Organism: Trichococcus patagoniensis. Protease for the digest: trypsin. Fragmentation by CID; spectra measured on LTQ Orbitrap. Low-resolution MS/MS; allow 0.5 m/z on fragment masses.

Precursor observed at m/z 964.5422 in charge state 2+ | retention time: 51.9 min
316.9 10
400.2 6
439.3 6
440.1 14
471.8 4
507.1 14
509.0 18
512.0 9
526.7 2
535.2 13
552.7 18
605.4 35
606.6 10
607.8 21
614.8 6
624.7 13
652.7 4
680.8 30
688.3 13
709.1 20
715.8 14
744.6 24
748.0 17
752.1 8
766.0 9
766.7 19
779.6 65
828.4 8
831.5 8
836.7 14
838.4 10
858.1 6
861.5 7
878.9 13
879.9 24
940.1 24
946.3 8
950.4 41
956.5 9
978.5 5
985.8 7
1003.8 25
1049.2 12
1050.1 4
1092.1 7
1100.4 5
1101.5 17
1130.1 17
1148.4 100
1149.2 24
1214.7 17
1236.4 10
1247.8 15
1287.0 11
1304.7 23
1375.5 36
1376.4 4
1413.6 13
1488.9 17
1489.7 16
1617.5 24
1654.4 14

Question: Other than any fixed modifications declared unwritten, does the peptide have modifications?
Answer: Yes, as follows: cyclisation to pyroglutamate on the N-terminus.

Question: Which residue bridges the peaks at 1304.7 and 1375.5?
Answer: Gap 70.8: alanine (A), residue mass 71.0.

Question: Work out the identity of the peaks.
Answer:
509.0,y4
978.5,y8
1148.4,y10
1247.8,y11
1304.7,y12
652.7,y12 2+
1375.5,y13
688.3,y13 2+
1488.9,y14
440.1,b5
950.4,b11
861.5,y7-H2O
535.2,b6-H2O
1149.2,y10 iso1
1376.4,y13 iso1

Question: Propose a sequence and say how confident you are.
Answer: [Gln->pyro-Glu]-QAGAEIAGVGIVIEKSFQK
P(correct): 99%